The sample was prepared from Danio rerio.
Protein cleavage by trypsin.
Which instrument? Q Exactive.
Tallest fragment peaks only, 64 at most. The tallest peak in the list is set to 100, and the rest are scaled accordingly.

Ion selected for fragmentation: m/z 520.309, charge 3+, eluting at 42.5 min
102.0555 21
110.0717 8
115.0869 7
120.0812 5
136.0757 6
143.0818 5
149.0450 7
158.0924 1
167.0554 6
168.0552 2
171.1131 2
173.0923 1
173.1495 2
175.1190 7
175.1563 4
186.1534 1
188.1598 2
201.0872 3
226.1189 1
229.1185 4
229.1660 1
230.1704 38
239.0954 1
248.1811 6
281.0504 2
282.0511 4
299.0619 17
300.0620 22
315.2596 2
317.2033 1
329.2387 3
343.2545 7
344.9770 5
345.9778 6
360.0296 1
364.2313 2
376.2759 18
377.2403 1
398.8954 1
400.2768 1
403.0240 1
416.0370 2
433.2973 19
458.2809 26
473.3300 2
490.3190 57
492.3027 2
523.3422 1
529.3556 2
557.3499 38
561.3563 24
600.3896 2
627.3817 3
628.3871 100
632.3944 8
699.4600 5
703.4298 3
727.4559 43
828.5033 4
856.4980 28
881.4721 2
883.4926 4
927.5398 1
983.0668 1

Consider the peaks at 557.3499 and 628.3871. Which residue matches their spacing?
A gap of 71.0372 fits alanine (A), residue mass 71.0371.

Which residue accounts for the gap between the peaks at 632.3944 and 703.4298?
Taking the difference yields 71.0354, in agreement with alanine (A), residue mass 71.0371.

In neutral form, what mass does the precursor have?
First m/z − 1.00728, then × 3: 1557.905 Da.

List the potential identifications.
[TMT6plex]-IDVAVEAAAGGK[TMT6plex] (firm, 99%)

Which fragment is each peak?
y1+	376.2759
y2+	433.2973
y3+	490.3190
y4+	561.3563
y5+	632.3944
y6+	703.4298
b1+	343.2545
b2+	458.2809
b3+	557.3499
b4+	628.3871
b5+	727.4559
b6+	856.4980
b7+	927.5398
a1+	315.2596
a3+	529.3556
a4+	600.3896
a5+	699.4600
a6+	828.5033
int. AA-CO	115.0869
int. AA	143.0818
int. VA	171.1131
int. EA-CO	173.0923
int. EA	201.0872
int. VE	229.1185
E immonium	102.0555
tag ion	230.1704

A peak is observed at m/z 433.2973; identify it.
The peak at m/z 433.2973 is the ion y2+, which here means the last 2 residues (GK), charge 1+.

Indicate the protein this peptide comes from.
Dihydrolipoyl dehydrogenase (dldh, Q803L1), residues 287 to 298.